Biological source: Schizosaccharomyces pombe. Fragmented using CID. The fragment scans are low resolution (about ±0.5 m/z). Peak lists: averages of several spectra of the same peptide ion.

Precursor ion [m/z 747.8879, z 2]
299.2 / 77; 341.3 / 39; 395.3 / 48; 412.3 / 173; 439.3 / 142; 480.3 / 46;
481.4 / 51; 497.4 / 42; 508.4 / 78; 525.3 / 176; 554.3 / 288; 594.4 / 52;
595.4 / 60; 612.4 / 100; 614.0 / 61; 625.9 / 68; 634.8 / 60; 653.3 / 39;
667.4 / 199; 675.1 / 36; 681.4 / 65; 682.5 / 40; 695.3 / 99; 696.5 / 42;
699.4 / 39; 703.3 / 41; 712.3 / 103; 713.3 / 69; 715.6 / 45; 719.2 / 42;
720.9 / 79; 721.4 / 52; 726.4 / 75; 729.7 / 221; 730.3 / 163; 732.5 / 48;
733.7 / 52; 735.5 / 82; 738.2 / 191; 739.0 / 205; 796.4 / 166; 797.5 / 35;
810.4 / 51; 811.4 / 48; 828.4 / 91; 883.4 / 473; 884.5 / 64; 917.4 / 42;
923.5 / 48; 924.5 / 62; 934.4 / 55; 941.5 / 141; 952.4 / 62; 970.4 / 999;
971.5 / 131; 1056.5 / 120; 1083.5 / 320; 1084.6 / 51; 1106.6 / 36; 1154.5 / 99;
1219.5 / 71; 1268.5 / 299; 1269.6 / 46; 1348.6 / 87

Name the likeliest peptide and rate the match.
1. LINALSSEIDYEK (0.99)

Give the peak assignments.
- 341.3: b3
- 395.3: b4-NH3
- 412.3: b4
- 439.3: y3
- 497.4: a5
- 508.4: b5-NH3
- 525.3: b5
- 554.3: y4
- 594.4: b6-H2O
- 595.4: b6-NH3
- 612.4: b6
- 634.8: y11²⁺
- 667.4: y5
- 681.4: b7-H2O
- 699.4: b7
- 739.0: parent-H2O²⁺
- 796.4: y6
- 797.5: y6 iso1
- 810.4: b8-H2O
- 828.4: b8
- 883.4: y7
- 884.5: y7 iso1
- 923.5: b9-H2O
- 924.5: b9-NH3
- 941.5: b9
- 952.4: y8-H2O
- 970.4: y8
- 971.5: y8 iso1
- 1056.5: b10
- 1083.5: y9
- 1084.6: y9 iso1
- 1154.5: y10
- 1219.5: b11
- 1268.5: y11
- 1269.6: y11 iso1
- 1348.6: b12

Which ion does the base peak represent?
That peak, m/z 970.4, is y8: the last 8 residues (SSEIDYEK), charge 1+.

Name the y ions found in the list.
y3, y4, y5, y6, y7, y8, y9, y10 and y11.

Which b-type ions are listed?
b3, b4, b5, b6, b7, b8, b9, b10, b11 and b12.